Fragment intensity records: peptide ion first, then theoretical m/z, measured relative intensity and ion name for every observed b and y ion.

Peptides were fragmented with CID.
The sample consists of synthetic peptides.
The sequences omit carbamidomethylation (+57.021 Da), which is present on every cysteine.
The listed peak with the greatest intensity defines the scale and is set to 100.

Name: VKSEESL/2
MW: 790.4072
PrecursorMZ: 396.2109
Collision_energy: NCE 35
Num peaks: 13
132.102 28 y1
219.134 39 y2
228.171 57 b2
287.148 1 b5++
315.203 3 b3
330.664 19 b6++
348.177 14 y3
444.245 14 b4
477.219 2 y4
564.251 100 y5
573.288 46 b5
660.320 78 b6
692.346 24 y6

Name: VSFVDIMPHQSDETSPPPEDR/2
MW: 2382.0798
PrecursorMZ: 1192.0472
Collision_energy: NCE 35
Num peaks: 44
334.176 1 b3
419.188 1 y3
433.245 1 b4
516.241 6 y4
548.271 3 b5
613.294 7 y5
615.268 2 y11++
621.303 1 b11++
661.356 6 b6
678.816 1 b12++
679.297 2 y12++
710.347 63 y6
743.338 1 b13++
747.826 6 y13++
792.396 8 b7
796.353 14 y14++
797.379 16 y7
837.377 1 b15++
861.873 3 y15++
885.904 1 b16++
889.449 1 b8
898.427 12 y8
975.929 7 y17++
982.957 1 b18++
1026.508 8 b9
1027.469 24 y9
1142.496 11 y10
1142.513 11 y20++
1154.566 14 b10
1229.528 21 y11
1241.598 4 b11
1356.625 14 b12
1357.587 19 y12
1485.668 7 b13
1494.646 6 y13
1586.716 7 b14
1591.698 100 y14
1673.748 25 b15
1722.739 14 y15
1770.800 2 b16
1835.823 3 y16
1867.853 1 b17
1950.850 2 y17
1964.906 1 b18

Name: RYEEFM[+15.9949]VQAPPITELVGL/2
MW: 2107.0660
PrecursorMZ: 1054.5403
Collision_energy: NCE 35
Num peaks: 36
320.172 1 b2
401.276 1 y4
449.214 1 b3
530.318 1 y5
578.257 3 b4
585.766 1 b9++
631.366 2 y6
634.292 1 b10++
682.819 1 b11++
725.325 3 b5
739.361 4 b12++
744.450 1 y7
789.885 3 b13++
841.503 3 y8
854.406 11 b14++
872.361 6 b6
910.948 51 b15++
938.556 98 y9
960.482 100 b16++
971.429 14 b7
988.993 25 b17++
1009.593 15 y10
1099.488 22 b8
1137.651 7 y11
1170.525 96 b9
1236.720 3 y12
1267.578 3 b10
1364.630 1 b11
1383.755 3 y13
1477.714 11 b12
1530.824 1 y14
1578.762 3 b13
1659.866 1 y15
1707.805 3 b14
1788.909 1 y16
1820.889 1 b15

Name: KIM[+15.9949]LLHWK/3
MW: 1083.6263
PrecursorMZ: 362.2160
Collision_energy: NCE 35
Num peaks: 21
147.113 3 y1
167.100 1 y2++
195.114 1 b3++
235.629 22 y3++
242.186 1 b2
292.171 3 y4++
308.199 4 b5++
333.192 25 y2
348.713 2 y5++
376.728 8 b6++
389.222 5 b3
422.231 21 y6++
469.768 4 b7++
470.251 82 y3
478.773 100 y7++
502.306 29 b4
583.335 5 y4
615.390 7 b5
696.419 5 y5
752.449 2 b6
843.455 1 y6

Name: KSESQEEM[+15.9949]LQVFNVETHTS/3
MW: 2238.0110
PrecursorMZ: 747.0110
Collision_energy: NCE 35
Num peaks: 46
216.134 2 b2
216.608 2 b4++
223.106 1 y4++
337.161 3 y6++
344.156 7 y3
345.159 7 b6++
345.177 7 b3
394.183 1 y7++
432.209 6 b4
445.204 13 y4
483.198 16 b8++
517.251 21 y9++
539.740 14 b9++
560.267 15 b5
574.247 40 y5
581.280 12 y10++
603.769 41 b10++
637.822 77 y11++
653.303 100 b11++
673.315 54 y6
689.310 52 b6
711.340 75 y12++
726.837 87 b12++
775.861 14 y13++
783.859 24 b13++
787.358 45 y7
818.353 8 b7
833.393 37 b14++
840.383 9 y14++
897.914 36 b15++
904.412 20 y15++
934.427 73 y8
947.928 16 y16++
948.438 34 b16++
965.388 19 b8
1012.449 19 y17++
1016.968 31 b17++
1033.495 41 y9
1055.965 40 y18++
1067.491 19 b18++
1078.472 18 b9
1161.553 13 y10
1206.531 15 b10
1274.638 7 y11
1305.599 4 b11
1421.673 1 y12

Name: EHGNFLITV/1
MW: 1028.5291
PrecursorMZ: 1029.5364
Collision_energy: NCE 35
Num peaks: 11
324.130 1 b3
438.173 1 b4
445.302 1 y4
585.242 9 b5
592.370 1 y5
698.326 35 b6
706.413 1 y6
763.435 2 y7
811.410 100 b7
900.494 3 y8
912.457 34 b8

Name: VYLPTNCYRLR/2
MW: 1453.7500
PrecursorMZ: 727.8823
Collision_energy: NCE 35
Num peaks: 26
263.139 30 b2
288.203 6 y2
376.223 5 b3
384.203 2 y5++
441.224 3 y6++
444.304 3 y3
473.276 2 b4
491.748 2 y7++
540.274 100 y8++
574.324 1 b5
584.284 1 b9++
596.816 59 y9++
607.367 7 y4
640.826 1 b10++
678.348 21 y10++
688.366 3 b6
767.398 6 y5
848.397 1 b7
881.441 4 y6
982.489 4 y7
1011.460 1 b8
1079.542 40 y8
1167.562 11 b9
1192.625 4 y9
1280.646 19 b10
1355.689 1 y10

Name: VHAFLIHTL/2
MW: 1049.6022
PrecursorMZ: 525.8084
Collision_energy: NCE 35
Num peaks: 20
228.124 1 b4++
233.150 10 y2
237.135 86 b2
308.172 33 b3
341.208 1 b6++
370.208 20 y3
372.226 1 y6++
409.737 38 b7++
455.240 7 b4
460.261 70 b8++
476.274 55 y8++
483.293 8 y4
568.324 13 b5
596.377 10 y5
681.408 29 b6
743.445 27 y6
814.482 100 y7
818.467 15 b7
919.515 1 b8
951.541 1 y8

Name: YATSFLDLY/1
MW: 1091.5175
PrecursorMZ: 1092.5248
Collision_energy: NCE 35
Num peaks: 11
336.155 1 b3
410.192 1 y3
523.276 4 y4
570.256 3 b5
670.345 4 y5
683.340 11 b6
757.377 3 y6
798.367 36 b7
858.424 26 y7
911.451 100 b8
929.461 12 y8

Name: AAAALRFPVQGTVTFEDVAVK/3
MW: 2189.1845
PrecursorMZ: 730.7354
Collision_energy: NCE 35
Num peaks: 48
214.119 1 b3
246.181 4 y2
266.160 1 y5++
285.156 4 b4
317.218 6 y3
351.208 1 b7++
398.240 2 b5
399.735 7 b8++
404.216 1 y7++
416.287 6 y4
449.269 11 b9++
504.274 5 y9++
513.298 22 b10++
531.314 10 y5
541.809 11 b11++
554.341 14 b6
583.309 43 y11++
592.333 35 b12++
641.867 29 b13++
647.338 16 y12++
660.356 26 y6
692.391 52 b14++
701.409 18 b7
745.398 7 y14++
765.925 12 b15++
798.462 6 b8
807.425 50 y7
818.933 16 y15++
830.446 12 b16++
887.960 17 b17++
896.983 19 y16++
897.531 24 b9
908.472 100 y8
953.525 25 y17++
973.013 25 b19++
989.044 15 y18++
1007.541 18 y9
1022.547 49 b20++
1024.562 17 y19++
1025.589 14 b10
1082.611 1 b11
1108.589 5 y10
1165.610 15 y11
1183.658 4 b12
1282.727 1 b13
1293.668 3 y12
1383.774 1 b14
1489.790 1 y14

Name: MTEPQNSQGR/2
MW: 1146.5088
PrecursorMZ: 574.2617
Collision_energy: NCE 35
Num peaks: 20
175.119 10 y1
232.140 6 y2
233.095 15 b2
345.170 9 y6++
360.199 2 y3
362.138 21 b3
393.696 36 y7++
447.231 34 y4
458.218 28 y8++
508.741 20 y9++
561.274 26 y5
587.249 5 b5
689.333 16 y6
701.292 10 b6
786.385 100 y7
788.324 7 b7
915.428 19 y8
916.383 10 b8
973.404 13 b9
1016.476 6 y9

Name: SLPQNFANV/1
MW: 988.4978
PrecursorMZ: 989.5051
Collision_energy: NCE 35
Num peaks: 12
298.176 1 b3
303.166 1 y3
426.235 1 b4
450.235 1 y4
540.278 1 b5
564.278 2 y5
687.346 5 b6
692.336 1 y6
758.383 5 b7
789.389 100 y7
872.426 5 b8
902.473 1 y8

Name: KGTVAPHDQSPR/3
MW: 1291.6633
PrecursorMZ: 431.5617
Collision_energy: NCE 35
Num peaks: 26
175.119 3 y1
186.124 1 b2
229.142 1 b5++
272.172 4 y2
287.171 2 b3
301.648 7 y5++
346.198 27 b7++
359.204 3 y3
370.178 11 y6++
386.240 10 b4
403.711 15 b8++
418.704 29 y7++
454.223 13 y8++
467.741 4 b9++
487.262 14 y4
503.757 13 y9++
511.257 2 b10++
554.281 9 y10++
554.330 9 b6
582.791 100 y11++
602.289 24 y5
691.389 1 b7
739.348 2 y6
806.416 2 b8
836.401 10 y7
907.438 3 y8

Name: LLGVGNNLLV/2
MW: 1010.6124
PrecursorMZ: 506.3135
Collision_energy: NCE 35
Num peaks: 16
227.175 16 b2
231.170 14 y2
284.197 2 b3
344.254 3 y3
383.265 11 b4
440.287 25 b5
458.297 13 y4
554.330 8 b6
572.340 2 y5
629.362 10 y6
668.373 6 b7
728.430 2 y7
781.457 55 b8
785.452 12 y8
894.541 100 b9
898.536 1 y9